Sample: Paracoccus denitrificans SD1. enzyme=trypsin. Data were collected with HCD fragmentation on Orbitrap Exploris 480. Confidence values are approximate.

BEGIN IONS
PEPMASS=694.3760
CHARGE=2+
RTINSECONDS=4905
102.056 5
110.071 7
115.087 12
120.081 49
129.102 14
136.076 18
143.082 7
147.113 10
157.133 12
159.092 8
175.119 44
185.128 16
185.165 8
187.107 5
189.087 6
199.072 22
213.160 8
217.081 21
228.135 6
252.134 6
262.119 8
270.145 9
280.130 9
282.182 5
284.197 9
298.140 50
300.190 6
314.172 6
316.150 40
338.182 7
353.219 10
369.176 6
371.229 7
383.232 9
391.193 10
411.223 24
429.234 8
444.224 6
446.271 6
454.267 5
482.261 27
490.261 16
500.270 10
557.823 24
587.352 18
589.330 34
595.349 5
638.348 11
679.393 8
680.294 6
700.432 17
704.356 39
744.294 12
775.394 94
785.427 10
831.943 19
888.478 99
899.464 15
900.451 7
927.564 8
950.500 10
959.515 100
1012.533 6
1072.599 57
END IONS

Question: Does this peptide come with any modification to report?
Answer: No, nothing to report.

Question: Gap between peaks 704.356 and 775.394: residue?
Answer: Between the peaks lies a gap of 71.038, matching alanine (A), for which the residue mass is 71.037.

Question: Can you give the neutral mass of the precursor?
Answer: Taking the proton mass 1.00728 off the m/z and then multiplying by 2 gives 1386.737 Da.

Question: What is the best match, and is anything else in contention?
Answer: ESVLALADVVTDR
Confidence: 99%

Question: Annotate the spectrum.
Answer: 959.52 [y9], 888.48 [y8], 775.39 [y7], 1072.60 [y10], 298.14 [b3-H2O], 175.12 [y1], 316.15 [b3], 704.36 [y6], 589.33 [y5], 482.26 [b5-H2O], 411.22 [b4-H2O], 199.07 [b2-H2O], 217.08 [b2], 490.26 [y4], 185.13 [internal LA], 157.13 [internal LA-CO], 500.27 [b5], 391.19 [y3], 284.20 [internal VLA], 185.17 [internal VL-CO], 213.16 [internal VL], 429.23 [b4], 371.23 [internal SVLA], 314.17 [internal DVV], 189.09 [a2], 300.19 [internal SVL], 282.18 [internal SVL-H2O], 595.35 [b6-H2O], 102.06 [a1], 187.11 [internal SV]

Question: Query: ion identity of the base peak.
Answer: The identity of the m/z 959.515 peak is y9: the last 9 residues (ALADVVTDR), charge 1+.

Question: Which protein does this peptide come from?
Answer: Shikimate dehydrogenase (NADP(+)) (aroE, A1B5V3), residues 76 to 88.

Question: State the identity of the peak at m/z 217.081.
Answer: What appears at m/z 217.081 is b2, namely the first 2 residues (ES), charge 1+.

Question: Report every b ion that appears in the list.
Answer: b2, b3, b4 and b5.